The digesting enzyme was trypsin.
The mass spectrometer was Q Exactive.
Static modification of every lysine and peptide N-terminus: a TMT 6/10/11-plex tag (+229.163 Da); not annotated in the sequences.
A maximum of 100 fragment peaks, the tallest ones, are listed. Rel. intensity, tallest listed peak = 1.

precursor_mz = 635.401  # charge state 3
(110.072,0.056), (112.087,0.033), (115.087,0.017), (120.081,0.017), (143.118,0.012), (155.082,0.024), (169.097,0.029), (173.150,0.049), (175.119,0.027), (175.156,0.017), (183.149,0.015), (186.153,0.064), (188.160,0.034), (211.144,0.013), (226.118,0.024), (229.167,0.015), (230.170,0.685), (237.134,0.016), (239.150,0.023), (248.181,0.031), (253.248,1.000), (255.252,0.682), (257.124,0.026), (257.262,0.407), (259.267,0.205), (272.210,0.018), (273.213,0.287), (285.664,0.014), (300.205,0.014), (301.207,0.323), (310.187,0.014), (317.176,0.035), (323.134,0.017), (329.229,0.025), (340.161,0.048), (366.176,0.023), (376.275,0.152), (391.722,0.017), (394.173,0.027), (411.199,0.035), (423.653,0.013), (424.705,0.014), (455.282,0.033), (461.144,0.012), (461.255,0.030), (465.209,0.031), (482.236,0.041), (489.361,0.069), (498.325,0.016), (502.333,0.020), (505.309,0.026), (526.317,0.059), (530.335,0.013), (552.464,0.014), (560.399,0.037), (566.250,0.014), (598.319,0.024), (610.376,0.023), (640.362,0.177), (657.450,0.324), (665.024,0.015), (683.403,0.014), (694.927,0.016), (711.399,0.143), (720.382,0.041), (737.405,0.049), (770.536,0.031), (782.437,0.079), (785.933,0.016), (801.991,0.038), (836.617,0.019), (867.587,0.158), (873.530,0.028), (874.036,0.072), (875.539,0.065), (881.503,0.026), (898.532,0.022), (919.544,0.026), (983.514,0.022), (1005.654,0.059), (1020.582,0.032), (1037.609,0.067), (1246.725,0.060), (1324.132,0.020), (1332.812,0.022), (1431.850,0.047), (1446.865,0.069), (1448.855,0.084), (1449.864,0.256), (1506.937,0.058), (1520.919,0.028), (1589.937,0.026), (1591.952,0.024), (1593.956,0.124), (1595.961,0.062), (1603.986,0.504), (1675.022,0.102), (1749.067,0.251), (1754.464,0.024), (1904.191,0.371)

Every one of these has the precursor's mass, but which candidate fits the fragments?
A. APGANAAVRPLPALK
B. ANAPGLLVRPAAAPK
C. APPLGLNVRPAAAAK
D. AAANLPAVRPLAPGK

APGANAAVRPLPALK, listed as A.

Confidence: 0.99
Assignments: y1 (376.275); y2 (489.361); y3 (560.399); y4 (657.450); y4^2 (329.229); y5 (770.536); y6 (867.587); y13 (1506.937); y14 (1603.986); b1 (301.207); b3 (455.282); b4 (526.317); b5 (640.362); b6 (711.399); b7 (782.437); b8 (881.503); b9 (1037.609); b9-NH3 (1020.582); a1 (273.213); a4 (498.325); a6 (683.403); precursor (1904.191); int PGA (226.118); int ANA (257.124); int PGAN (340.161); int PGANA (411.199); int PGANAA (482.236); imm(R-NH3) (112.087); intact tag (230.170)